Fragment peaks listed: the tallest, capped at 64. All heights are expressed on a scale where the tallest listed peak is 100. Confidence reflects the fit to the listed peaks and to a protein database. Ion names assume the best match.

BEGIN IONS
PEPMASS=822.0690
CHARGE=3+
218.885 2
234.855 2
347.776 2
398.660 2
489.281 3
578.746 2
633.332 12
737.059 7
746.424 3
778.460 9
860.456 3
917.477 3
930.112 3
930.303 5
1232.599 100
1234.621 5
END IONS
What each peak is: no assignments
First choice: no confident match

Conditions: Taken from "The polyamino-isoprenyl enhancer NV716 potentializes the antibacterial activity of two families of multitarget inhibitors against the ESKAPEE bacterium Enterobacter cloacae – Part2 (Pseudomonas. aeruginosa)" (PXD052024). The sample derives from Pseudomonas aeruginosa BWHPSA046. Sample details: strain: PAO1; material: total cell lysate; extract: streptavidin enrichment of desthiobiotin-clicked proteins. Digestion was done with trypsin. Instrument for these spectra: Q Exactive Plus. The peak lists were processed by MaxQuant, which moves fragments of known charge to their 1+ m/z.